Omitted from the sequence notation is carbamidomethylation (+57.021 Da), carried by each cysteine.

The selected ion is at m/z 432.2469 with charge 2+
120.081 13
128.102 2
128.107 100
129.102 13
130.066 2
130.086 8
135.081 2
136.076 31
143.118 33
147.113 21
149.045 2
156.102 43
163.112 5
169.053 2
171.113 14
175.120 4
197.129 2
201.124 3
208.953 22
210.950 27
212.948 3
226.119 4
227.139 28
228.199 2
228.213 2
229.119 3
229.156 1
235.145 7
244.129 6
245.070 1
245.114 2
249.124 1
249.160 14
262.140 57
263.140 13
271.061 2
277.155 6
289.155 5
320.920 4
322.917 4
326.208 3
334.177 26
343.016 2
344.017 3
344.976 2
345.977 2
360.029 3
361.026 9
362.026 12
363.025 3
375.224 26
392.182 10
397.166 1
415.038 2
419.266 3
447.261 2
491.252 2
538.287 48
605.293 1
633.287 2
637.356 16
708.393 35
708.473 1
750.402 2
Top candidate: (ac)-LAVYIDK, fairly high
Mods: acetylation on the N-terminus | Molecular formula: C41H66N8O12 | Theoretical neutral mass: 862.4800 Da | Error: -0.9 ppm | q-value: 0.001 | Protein: Lamin-B1 (LMNB1, P20700) | Position in protein: 43-49 | Order not shown by the fragments: none
Labelled peaks:
128.107 → a1+
262.140 → y2+
538.287 → y4+
156.102 → b1+
708.393 → y6+
143.118 → AV-CO internal
136.076 → immonium Y
227.139 → b2+
334.177 → AVY internal
375.224 → y3+
147.113 → y1+
637.356 → y5+
171.113 → AV internal
249.160 → YI-CO internal
263.140 → VY internal
129.102 → y1-H2O+
392.182 → YID internal
130.086 → y1-NH3+
235.145 → VY-CO internal
244.129 → y2-H2O+
277.155 → YI internal
201.124 → ID-CO internal
229.119 → ID internal
326.208 → b3+
245.114 → y2-NH3+
447.261 → AVYI internal
491.252 → VYID internal

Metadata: The biological material was derived from Homo sapiens. The sample: strain: MOLM-14; material: cells; genotype: NRAS G12C; extract: multiplexed kinase inhibitor bead enrichment. The peptides come from proteins digested with trypsin. The spectra come from Q Exactive HF, and fragmentation was by HCD.